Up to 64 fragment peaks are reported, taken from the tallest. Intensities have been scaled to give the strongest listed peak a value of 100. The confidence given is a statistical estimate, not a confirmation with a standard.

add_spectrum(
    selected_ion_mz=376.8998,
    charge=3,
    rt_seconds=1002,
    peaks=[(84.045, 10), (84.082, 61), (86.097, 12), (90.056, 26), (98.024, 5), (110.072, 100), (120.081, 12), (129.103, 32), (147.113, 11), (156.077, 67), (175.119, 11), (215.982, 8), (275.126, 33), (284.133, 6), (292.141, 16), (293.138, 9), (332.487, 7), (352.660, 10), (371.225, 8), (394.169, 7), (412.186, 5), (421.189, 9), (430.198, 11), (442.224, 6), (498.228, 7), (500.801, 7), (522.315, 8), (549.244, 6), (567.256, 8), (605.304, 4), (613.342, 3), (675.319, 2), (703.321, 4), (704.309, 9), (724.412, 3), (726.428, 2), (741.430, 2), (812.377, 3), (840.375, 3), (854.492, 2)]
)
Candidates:
1) KLRQSQIQK: about even, 45%
2) KLRQSQLQK: about even, 45%
The sequence fits with Ile and with Leu.
Precursor neutral mass: 1127.678 Da
What each peak is for the first candidate: 84.045 immonium Q-NH3, 84.082 immonium K-NH3, 86.097 immonium L/I, 129.103 y_1-H2O, 147.113 y_1, 371.225 b_6^2, 500.801 y_8^2, 724.412 b_6-NH3, 741.430 b_6

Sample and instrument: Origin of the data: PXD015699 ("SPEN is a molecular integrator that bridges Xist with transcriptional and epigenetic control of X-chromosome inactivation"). Sample source (organism): Mus musculus. Experimental condition: material: nuclear extract; extract: GFP-trap immunoprecipitate. The proteins underwent trypsin digestion. The instrument in this experiment was Q Exactive HF-X; ions were fragmented by HCD.